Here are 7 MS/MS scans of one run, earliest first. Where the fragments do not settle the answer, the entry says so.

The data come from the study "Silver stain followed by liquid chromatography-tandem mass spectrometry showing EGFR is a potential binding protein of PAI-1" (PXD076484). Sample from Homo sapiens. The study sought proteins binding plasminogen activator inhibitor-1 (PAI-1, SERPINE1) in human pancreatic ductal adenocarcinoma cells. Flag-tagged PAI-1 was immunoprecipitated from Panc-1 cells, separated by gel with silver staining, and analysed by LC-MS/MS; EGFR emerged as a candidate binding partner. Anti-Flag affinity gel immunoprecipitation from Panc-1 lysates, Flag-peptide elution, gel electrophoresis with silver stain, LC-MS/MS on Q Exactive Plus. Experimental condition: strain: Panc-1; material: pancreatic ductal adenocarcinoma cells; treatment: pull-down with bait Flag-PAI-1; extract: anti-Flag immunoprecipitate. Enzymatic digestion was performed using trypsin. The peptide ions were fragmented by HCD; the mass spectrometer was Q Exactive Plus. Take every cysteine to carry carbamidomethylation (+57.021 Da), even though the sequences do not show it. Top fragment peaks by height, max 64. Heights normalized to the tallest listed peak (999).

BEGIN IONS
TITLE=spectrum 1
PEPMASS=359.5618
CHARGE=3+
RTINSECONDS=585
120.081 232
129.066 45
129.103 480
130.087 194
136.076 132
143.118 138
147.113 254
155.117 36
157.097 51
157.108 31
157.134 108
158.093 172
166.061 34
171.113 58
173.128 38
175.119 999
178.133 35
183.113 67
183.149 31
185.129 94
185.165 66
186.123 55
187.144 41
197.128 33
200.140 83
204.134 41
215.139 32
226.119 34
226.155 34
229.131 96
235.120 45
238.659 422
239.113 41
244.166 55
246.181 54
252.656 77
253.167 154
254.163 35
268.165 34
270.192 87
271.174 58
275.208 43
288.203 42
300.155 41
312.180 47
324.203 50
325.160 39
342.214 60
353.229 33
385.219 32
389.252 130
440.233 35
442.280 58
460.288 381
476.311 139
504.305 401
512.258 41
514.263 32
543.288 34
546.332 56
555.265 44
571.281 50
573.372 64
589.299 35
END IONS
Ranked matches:
* IRPHIATLR (confident, 99%)
Labelled peaks: 175.119 [y1 +R], 288.203 [y2 +L], 389.252 [y3 +T], 460.288 [y4 +A], 573.372 [y5 +I], 270.192 [b2 +IR], 504.305 [b4 +PH], 252.656 [b4++], 157.108 [y1-H2O], 158.093 [y1-NH3], 271.174 [y2-NH3], 186.123 [y3-H2O++], 442.280 [y4-H2O], 253.167 [b2-NH3], 476.311 [a4], 157.134 [int(IA-CO)], 185.129 [int(IA)], 187.144 [int(TL-CO)], 197.128 [int(TL-H2O)], 215.139 [int(TL)], 235.120 [int(PH)], 254.163 [int(RP)]

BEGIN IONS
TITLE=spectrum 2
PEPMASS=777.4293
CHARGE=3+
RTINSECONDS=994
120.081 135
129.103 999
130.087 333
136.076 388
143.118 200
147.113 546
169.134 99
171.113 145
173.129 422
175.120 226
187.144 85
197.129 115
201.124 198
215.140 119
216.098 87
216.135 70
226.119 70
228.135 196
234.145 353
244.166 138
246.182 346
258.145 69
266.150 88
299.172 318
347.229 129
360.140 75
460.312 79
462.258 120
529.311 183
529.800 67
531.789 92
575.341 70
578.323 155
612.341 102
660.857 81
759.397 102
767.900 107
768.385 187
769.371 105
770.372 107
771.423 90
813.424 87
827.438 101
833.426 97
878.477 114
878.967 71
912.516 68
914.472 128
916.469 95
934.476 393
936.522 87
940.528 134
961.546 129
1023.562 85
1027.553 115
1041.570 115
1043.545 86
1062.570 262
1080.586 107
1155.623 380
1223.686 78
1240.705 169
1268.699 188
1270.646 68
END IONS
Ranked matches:
* GLTTRPGSGLTNIKTEEISEVK (confident, 99%)
Labelled peaks: 147.113 [y1 +K], 246.182 [y2 +V], 462.258 [y4 +SE], 575.341 [y5 +I], 833.426 [y7 +EE], 934.476 [y8 +T], 1062.570 [y9 +K], 531.789 [y9++], 1080.586 [y20++], 171.113 [b2 +GL], 529.311 [b5 +TTR], 827.438 [b9], 940.528 [b10 +L], 1041.570 [b11 +T], 1155.623 [b12 +N], 1268.699 [b13 +I], 129.103 [y1-H2O], 130.087 [y1-NH3], 916.469 [y8-H2O], 1023.562 [b11-H2O], 143.118 [a2], 244.166 [a3], 1240.705 [a13], 771.423 [precursor-H2O+++], 173.129 [int(IS-CO)], 187.144 [int(LT-CO)], 197.129 [int(LT-H2O)], 201.124 [int(IS)], 215.140 [int(LT)], 216.098 [int(TN)], 228.135 [int(NI)], 258.145 [int(SGL)], 360.140 [int(TEE)]

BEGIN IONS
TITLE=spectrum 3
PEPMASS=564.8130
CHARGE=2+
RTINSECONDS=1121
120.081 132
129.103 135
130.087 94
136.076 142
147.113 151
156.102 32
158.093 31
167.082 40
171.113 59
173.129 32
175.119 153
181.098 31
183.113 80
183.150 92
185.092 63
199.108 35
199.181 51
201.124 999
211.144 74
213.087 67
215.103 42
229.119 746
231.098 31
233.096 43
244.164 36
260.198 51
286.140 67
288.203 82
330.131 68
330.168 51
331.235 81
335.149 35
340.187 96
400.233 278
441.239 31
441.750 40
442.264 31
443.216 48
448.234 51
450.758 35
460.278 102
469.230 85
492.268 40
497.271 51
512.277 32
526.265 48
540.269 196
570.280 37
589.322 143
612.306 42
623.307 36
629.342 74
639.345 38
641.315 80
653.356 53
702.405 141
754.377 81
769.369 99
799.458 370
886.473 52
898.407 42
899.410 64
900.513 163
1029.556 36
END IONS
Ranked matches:
* VETPLEEAIK (confident, 99%)
Labelled peaks: 147.113 [y1 +K], 260.198 [y2 +I], 331.235 [y3 +A], 460.278 [y4 +E], 589.322 [y5 +E], 702.405 [y6 +L], 799.458 [y7 +P], 400.233 [y7++], 900.513 [y8 +T], 450.758 [y8++], 1029.556 [y9 +E], 229.119 [b2 +VE], 330.168 [b3 +T], 129.103 [y1-H2O], 130.087 [y1-NH3], 442.264 [y4-H2O], 441.750 [y8-H2O++], 201.124 [a2], 171.113 [int(TP-CO)], 181.098 [int(TP-H2O)], 183.150 [int(PL-CO)], 199.108 [int(TP)], 211.144 [int(PL)], 213.087 [int(ET-H2O)], 231.098 [int(ET)], 330.131 [int(EEA)], 340.187 [int(PLE)], 441.239 [int(ETPL)], 443.216 [int(LEEA)], 469.230 [int(PLEE)], 540.269 [int(PLEEA)], 653.356 [int(PLEEAI)]

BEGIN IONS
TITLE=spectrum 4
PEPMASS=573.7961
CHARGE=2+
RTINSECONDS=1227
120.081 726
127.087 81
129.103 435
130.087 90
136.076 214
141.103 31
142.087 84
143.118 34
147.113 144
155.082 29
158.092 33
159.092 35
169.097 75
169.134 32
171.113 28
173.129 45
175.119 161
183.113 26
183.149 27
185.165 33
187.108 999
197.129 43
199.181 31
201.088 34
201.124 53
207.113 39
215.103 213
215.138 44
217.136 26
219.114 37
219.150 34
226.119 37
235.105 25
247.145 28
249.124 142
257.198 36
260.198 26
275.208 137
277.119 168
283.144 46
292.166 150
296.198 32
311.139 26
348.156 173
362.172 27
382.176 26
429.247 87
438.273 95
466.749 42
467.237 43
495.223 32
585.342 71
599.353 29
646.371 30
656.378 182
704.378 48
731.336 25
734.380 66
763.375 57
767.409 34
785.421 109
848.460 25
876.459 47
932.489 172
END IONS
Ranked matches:
* DVFEAFYKK (confident, 99%)
Labelled peaks: 147.113 [y1 +K], 275.208 [y2 +K], 438.273 [y3 +Y], 585.342 [y4 +F], 656.378 [y5 +A], 785.421 [y6 +E], 932.489 [y7 +F], 466.749 [y7++], 215.103 [b2 +DV], 362.172 [b3 +F], 129.103 [y1-H2O], 130.087 [y1-NH3], 257.198 [y2-H2O], 767.409 [y6-H2O], 187.108 [a2], 201.088 [int(EA)], 219.114 [int(AF)], 219.150 [int(VF-CO)], 247.145 [int(VF)], 249.124 [int(FE-CO)], 277.119 [int(FE)], 283.144 [int(FY-CO)], 292.166 [int(YK)], 311.139 [int(FY)], 348.156 [int(FEA)], 382.176 [int(AFY)], 495.223 [int(FEAF)], 120.081 [immonium F], 136.076 [immonium Y]

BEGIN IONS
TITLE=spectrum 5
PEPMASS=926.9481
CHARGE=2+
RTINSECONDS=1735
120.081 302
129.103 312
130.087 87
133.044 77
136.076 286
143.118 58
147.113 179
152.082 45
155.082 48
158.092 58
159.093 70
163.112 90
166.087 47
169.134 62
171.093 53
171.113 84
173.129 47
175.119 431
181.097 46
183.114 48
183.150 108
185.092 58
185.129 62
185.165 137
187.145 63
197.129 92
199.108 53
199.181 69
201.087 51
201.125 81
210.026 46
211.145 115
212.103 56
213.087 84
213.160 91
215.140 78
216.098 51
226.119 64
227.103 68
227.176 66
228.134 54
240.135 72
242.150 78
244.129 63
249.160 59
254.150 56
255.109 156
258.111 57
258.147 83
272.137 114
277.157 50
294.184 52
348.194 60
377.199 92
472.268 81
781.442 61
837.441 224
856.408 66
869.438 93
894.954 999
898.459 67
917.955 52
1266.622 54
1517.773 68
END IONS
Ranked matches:
* DRPM(ox)EESLLLFEAMR (fairly confident, 85%)
Labelled peaks: 175.119 [y1 +R], 377.199 [y3 +AM], 869.438 [y14++], 272.137 [b2 +DR], 158.092 [y1-NH3], 1517.773 [y13-CH4SO], 837.441 [y14-CH4SO++], 255.109 [b2-NH3], 894.954 [precursor-CH4SO++], 917.955 [precursor-H2O++], 120.081 [immonium F]

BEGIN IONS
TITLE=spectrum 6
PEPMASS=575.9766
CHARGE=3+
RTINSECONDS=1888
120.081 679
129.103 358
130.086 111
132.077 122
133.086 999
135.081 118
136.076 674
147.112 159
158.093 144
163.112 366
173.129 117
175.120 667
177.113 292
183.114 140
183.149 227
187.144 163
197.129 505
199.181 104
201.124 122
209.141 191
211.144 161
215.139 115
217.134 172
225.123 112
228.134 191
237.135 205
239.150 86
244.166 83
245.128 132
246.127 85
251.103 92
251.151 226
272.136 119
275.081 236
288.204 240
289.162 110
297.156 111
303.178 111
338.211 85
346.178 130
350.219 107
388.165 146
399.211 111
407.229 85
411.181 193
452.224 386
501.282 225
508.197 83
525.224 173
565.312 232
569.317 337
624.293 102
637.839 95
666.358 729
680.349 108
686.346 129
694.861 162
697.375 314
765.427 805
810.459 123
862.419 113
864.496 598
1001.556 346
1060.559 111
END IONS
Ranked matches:
* (pyro)-QLLNCLHVVTLYNR (confident, 99%)
Labelled peaks: 175.120 [y1 +R], 289.162 [y2 +N], 452.224 [y3 +Y], 565.312 [y4 +L], 666.358 [y5 +T], 765.427 [y6 +V], 864.496 [y7 +V], 1001.556 [y8 +H], 501.282 [y8++], 694.861 [y11++ +NCL], 225.123 [b2 +(pyro)-QL], 338.211 [b3 +L], 862.419 [b7], 1060.559 [b9 +VV], 158.093 [y1-NH3], 272.136 [y2-NH3], 686.346 [y11-NH3++], 197.129 [a2], 173.129 [int(VT-CO)], 183.114 [int(VT-H2O)], 187.144 [int(TL-CO)], 201.124 [int(VT)], 209.141 [int(HV-CO)], 215.139 [int(TL)], 228.134 [int(LN)], 237.135 [int(HV)], 251.151 [int(LH)], 275.081 [int(NC)], 350.219 [int(LHV)], 388.165 [int(LNC)], 411.181 [int(CLH)], 525.224 [int(NCLH)], 136.076 [immonium Y]

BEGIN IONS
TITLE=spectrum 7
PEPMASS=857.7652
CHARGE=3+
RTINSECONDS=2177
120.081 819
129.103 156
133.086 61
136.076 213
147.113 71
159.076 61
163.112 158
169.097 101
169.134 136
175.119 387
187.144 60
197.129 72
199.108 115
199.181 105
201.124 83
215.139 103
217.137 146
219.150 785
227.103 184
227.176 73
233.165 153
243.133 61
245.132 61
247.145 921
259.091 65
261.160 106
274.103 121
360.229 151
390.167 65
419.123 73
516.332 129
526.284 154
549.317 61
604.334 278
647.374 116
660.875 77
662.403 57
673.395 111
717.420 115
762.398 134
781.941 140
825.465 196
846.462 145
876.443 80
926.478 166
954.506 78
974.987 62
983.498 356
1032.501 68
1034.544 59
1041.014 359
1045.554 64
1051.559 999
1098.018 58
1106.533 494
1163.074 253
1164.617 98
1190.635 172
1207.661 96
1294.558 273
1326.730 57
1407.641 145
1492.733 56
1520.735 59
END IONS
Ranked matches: no confident match